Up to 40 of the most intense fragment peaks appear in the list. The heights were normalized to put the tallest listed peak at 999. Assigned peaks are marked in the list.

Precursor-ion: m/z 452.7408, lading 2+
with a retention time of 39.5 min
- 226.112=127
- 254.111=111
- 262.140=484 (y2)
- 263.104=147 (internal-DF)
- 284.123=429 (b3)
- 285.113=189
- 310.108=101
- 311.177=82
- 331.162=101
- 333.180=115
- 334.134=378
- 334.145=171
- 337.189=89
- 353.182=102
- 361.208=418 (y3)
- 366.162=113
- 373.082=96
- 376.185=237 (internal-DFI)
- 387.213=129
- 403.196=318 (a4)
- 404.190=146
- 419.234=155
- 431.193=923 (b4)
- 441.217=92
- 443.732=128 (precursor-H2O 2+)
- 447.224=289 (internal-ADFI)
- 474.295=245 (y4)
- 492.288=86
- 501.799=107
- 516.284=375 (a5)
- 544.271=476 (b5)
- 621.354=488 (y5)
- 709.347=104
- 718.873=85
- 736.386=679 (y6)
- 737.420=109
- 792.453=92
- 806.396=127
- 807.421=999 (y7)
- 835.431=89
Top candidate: PADFIVDK
Posterior probability: 99%
Next best: none in contention
Molecular formula: C42H65N9O13 | Calculated monoisotopic mass: 903.4702 Da | Matched intensity: 68% | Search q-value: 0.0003 | Source protein: DUF885 domain-containing protein (CCNA_03148, A0A0H3CAV8) | Location: 193-200 | Order not fixed by the main ion series: D7-K8

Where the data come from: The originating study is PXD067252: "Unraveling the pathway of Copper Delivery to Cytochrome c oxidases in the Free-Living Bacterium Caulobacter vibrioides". The sample was taken from Caulobacter vibrioides NA1000. Sample details: strain: NA1000; material: whole cells. Protein cleavage by trypsin. Source instrument: timsTOF Pro.